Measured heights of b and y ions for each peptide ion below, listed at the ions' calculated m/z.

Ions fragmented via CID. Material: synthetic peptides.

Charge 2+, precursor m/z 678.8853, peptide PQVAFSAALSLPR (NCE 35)
226.119 <0.35> "b2"
272.172 <0.23> "y2"
325.187 <0.36> "b3"
385.256 <0.25> "y3"
396.224 <0.24> "b4"
472.288 <0.50> "y4"
516.795 <0.04> "y10²⁺"
543.293 <0.26> "b5"
566.330 <0.02> "y11²⁺"
585.372 <0.34> "y5"
630.325 <0.18> "b6"
656.409 <0.41> "y6"
701.362 <0.08> "b7"
727.446 <0.39> "y7"
772.399 <0.13> "b8"
814.478 <0.84> "y8"
885.483 <0.19> "b9"
961.547 <0.82> "y9"
972.515 <0.19> "b10"
1032.584 <1.00> "y10"
1085.599 <0.07> "b11"
1131.652 <0.95> "y11"
1182.652 <0.02> "b12"
1259.711 <0.02> "y12"

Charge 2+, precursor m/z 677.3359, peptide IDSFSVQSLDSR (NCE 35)
229.118 <0.08> "b2"
262.151 <0.31> "y2"
316.150 <0.09> "b3"
377.178 <0.32> "y3"
446.230 <0.02> "y8²⁺"
463.219 <0.06> "b4"
490.262 <0.19> "y4"
519.764 <0.04> "y9²⁺"
550.251 <0.06> "b5"
563.280 <0.28> "y10²⁺"
577.294 <0.81> "y5"
620.794 <0.05> "y11²⁺"
649.319 <0.25> "b6"
705.353 <1.00> "y6"
777.378 <0.23> "b7"
804.421 <0.39> "y7"
864.410 <0.08> "b8"
891.453 <0.76> "y8"
977.494 <0.13> "b9"
1038.521 <0.13> "y9"
1092.521 <0.20> "b10"
1125.553 <0.28> "y10"
1179.553 <0.02> "b11"
1240.580 <0.05> "y11"

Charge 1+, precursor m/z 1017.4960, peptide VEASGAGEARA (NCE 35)
317.193 <0.09> "y3"
574.294 <0.02> "y6"
631.316 <0.07> "y7"
701.310 <0.07> "b8"
718.348 <0.11> "y8"
772.347 <0.06> "b9"
789.385 <1.00> "y9"
928.448 <0.16> "b10"

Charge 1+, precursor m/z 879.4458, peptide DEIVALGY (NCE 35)
352.187 <0.01> "y3"
358.161 <0.06> "b3"
423.224 <0.05> "y4"
457.229 <0.08> "b4"
522.292 <0.06> "y5"
528.266 <0.35> "b5"
635.376 <0.02> "y6"
641.350 <1.00> "b6"
698.372 <0.72> "b7"

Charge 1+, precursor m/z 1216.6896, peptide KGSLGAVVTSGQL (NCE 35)
386.240 <0.02> "b4"
443.261 <0.02> "b5"
505.262 <0.03> "y5"
514.298 <0.12> "b6"
604.330 <0.06> "y6"
613.367 <0.28> "b7"
703.398 <0.05> "y7"
712.435 <0.66> "b8"
774.436 <0.01> "y8"
813.483 <0.50> "b9"
831.457 <0.04> "y9"
900.515 <0.39> "b10"
944.541 <0.05> "y10"
957.536 <0.31> "b11"
1031.573 <0.07> "y11"
1085.595 <1.00> "b12"
1088.595 <0.24> "y12"

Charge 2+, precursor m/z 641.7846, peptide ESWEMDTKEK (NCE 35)
276.155 <0.17> "y2"
404.250 <0.08> "y3"
505.298 <0.67> "y4"
532.204 <0.08> "b4"
533.747 <0.92> "y8²⁺"
577.263 <0.67> "y9²⁺"
620.325 <0.67> "y5"
751.365 <1.00> "y6"
778.271 <0.08> "b6"
880.408 <0.67> "y7"
1066.487 <0.17> "y8"
1136.456 <0.25> "b9"

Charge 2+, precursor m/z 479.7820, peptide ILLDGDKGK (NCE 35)
204.134 <0.04> "y2"
227.175 <0.36> "b2"
332.229 <0.18> "y3"
340.259 <0.08> "b3"
366.698 <0.21> "y7²⁺"
378.219 <0.03> "b7²⁺"
423.240 <0.21> "y8²⁺"
447.256 <0.06> "y4"
455.286 <0.11> "b4"
504.278 <0.16> "y5"
619.305 <0.30> "y6"
627.335 <0.14> "b6"
732.389 <1.00> "y7"
755.430 <0.02> "b7"
812.451 <0.02> "b8"
845.473 <0.07> "y8"